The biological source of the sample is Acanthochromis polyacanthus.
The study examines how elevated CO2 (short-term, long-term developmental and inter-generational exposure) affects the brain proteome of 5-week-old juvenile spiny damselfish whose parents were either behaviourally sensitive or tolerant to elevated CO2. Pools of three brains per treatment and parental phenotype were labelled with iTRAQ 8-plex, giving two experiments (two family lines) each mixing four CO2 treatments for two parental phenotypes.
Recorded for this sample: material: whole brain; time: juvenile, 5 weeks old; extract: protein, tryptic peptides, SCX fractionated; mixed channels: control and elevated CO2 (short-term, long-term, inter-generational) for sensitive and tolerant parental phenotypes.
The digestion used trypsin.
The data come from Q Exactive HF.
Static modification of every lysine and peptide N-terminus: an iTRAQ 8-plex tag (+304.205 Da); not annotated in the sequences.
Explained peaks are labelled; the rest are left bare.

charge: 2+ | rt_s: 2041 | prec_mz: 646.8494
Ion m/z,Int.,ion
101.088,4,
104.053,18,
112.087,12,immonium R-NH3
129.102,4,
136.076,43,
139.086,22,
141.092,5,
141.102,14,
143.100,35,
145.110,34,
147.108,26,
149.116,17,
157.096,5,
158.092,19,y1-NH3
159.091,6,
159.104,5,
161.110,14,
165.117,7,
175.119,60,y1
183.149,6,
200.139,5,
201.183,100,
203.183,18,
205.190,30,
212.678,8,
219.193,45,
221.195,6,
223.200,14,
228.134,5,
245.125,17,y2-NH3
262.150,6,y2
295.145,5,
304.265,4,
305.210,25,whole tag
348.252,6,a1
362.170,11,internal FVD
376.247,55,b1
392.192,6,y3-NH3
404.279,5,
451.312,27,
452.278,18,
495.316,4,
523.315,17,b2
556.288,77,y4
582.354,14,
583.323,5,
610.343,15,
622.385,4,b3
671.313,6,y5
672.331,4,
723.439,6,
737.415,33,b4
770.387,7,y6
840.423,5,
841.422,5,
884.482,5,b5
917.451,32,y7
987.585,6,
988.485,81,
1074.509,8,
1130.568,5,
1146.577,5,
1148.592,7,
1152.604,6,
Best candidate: AFVDFFSR
Probability: 0.99
Chemical formula: C55[13C]7H89N14[15N]O15; Calculated mass: 1291.6868 Da; Error: -2.0 ppm; Matched intensity: 35%; Cleavages seen: 7 of 7; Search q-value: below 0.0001; Observed mass: 1291.684 Da; Stretches of unproven order: none